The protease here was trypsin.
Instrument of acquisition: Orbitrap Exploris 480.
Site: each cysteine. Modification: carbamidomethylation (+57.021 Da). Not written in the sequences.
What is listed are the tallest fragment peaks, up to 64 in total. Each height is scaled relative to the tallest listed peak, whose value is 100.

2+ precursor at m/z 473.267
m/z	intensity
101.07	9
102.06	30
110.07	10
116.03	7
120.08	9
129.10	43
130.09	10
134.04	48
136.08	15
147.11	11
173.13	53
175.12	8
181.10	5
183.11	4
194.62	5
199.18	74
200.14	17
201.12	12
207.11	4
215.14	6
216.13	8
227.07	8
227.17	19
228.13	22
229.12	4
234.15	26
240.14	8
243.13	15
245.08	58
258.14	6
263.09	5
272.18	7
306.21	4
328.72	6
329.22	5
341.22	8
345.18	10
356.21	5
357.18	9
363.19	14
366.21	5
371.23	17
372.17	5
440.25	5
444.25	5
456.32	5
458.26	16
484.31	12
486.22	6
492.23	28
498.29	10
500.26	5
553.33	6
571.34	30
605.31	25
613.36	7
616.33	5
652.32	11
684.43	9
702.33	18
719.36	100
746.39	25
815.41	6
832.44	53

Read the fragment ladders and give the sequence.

The precursor has m/z 473.267 and charge 2+, which gives a neutral mass of 944.519 Da.

y fragments, read from the C-terminus, starting with one water and one proton (19.018):
y1 147.11: +128.09 = K
y2 234.15: +87.04 = S
y3 363.19: +129.04 = E
y4 492.23: +129.04 = E
y5 605.31: +113.08 = L/I
y6 719.36: +114.05 = N
y7 832.44: +113.08 = L/I
Last y ion to whole peptide (MH+): 113.09 = L/I

The b-ion series, read from the N-terminus, with a start of 1.007 (one proton):
b2 227.17: +226.16 = perhaps L/I + L/I
b3 341.22: +114.05 = N

ILNIEESK is the matched peptide, and its calculated mass is 944.518 Da. These steps cannot tell L from I.

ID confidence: very strong
Matched peaks: 102.06 -> imm E | 129.10 -> y1-H2O | 130.09 -> y1-NH3 | 147.11 -> y1 | 199.18 -> a2 | 216.13 -> y2-H2O | 227.17 -> b2 | 234.15 -> y2 | 341.22 -> b3 | 345.18 -> y3-H2O | 357.18 -> int(NIE) | 363.19 -> y3 | 372.17 -> int(IEE) | 486.22 -> int(NIEE) | 492.23 -> y4 | 605.31 -> y5 | 702.33 -> y6-NH3 | 719.36 -> y6 | 815.41 -> y7-NH3 | 832.44 -> y7